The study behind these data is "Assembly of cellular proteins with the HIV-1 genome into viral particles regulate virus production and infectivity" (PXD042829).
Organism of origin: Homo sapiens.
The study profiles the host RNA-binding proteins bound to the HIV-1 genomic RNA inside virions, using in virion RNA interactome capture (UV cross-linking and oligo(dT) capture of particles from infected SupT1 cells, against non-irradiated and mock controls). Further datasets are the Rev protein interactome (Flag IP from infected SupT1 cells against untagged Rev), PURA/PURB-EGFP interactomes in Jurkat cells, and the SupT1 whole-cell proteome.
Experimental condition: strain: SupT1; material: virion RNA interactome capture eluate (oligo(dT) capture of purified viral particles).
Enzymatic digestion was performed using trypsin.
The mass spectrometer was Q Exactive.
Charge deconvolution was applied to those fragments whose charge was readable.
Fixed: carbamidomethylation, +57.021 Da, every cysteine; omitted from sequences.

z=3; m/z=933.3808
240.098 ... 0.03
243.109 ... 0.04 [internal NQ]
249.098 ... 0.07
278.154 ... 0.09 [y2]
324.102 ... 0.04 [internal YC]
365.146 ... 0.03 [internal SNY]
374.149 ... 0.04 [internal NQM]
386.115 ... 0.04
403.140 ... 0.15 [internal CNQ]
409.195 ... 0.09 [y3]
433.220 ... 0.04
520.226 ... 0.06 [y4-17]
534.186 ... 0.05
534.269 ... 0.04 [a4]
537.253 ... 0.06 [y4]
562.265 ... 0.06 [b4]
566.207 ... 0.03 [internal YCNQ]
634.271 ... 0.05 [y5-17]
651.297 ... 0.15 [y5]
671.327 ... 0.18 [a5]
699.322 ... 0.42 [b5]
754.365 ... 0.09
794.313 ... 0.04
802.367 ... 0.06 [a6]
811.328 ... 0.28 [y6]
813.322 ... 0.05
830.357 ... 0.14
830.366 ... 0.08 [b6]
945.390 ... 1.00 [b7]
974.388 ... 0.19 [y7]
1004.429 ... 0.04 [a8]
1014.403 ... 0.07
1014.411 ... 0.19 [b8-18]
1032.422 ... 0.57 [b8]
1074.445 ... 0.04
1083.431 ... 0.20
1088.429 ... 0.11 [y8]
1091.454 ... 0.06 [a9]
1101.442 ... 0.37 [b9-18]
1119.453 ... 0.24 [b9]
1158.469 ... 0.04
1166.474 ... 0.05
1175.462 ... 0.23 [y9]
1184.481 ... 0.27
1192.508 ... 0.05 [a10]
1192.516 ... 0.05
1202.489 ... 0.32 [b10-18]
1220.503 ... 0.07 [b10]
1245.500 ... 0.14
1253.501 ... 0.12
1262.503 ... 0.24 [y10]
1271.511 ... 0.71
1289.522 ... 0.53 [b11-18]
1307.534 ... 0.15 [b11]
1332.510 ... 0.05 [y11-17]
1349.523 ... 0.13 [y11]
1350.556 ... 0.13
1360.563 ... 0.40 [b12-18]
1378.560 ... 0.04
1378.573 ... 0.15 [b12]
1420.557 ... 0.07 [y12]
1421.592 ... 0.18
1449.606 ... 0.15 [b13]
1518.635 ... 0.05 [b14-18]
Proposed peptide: FER(cit)QHMDSSTSAASSSNYCNQMMK
Confidence: 95%
Lower-ranked matches: none
Modifications: citrullination on R3
Molecular formula: C111H172N34O43S4
Monoisotopic mass: 2797.1200 Da
Intensity explained: 74%
Protein match: Ribonuclease pancreatic (RNASE1, P61823)
Position in protein: 34-57
Protein's organism: Bos taurus
Precursor neutral mass: 2797.121 Da
Order not shown by the fragments: F1-Q4, M23-K24